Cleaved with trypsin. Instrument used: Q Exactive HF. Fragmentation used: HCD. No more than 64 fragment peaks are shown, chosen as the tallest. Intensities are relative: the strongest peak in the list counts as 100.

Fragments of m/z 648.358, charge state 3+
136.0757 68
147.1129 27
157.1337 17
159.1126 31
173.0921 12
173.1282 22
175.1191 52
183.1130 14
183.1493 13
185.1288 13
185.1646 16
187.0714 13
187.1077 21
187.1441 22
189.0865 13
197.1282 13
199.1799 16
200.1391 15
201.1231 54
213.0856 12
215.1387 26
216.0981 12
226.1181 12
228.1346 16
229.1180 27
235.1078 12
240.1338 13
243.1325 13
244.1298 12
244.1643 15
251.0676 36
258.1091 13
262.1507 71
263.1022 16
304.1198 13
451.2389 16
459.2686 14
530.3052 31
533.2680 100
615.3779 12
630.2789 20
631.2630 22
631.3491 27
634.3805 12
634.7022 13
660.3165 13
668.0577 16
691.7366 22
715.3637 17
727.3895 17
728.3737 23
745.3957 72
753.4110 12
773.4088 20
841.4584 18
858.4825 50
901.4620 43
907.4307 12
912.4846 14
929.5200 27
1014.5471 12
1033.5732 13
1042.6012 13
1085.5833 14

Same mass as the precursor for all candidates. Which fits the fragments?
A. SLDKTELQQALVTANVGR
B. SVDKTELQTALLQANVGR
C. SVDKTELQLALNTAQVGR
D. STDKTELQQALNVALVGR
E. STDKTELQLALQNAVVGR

Which one? C, SVDKTELQLALNTAQVGR. A count of matched b and y ions gives 2 for A, 7 for B, 15 for C, 3 for D and 3 for E.

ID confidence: 99%
Ion assignments: y1 (175.1191) | y4 (459.2686) | y5 (530.3052) | y6 (631.3491) | y7 (745.3957) | y8 (858.4825) | y9 (929.5200) | y10 (1042.6012) | b2 (187.1077) | b6 (660.3165) | b7 (773.4088) | b8 (901.4620) | b8(2+) (451.2389) | b9 (1014.5471) | b10 (1085.5833) | y7-18 (727.3895) | y7-17 (728.3737) | y8-17 (841.4584) | y9-17 (912.4846) | a2 (159.1126)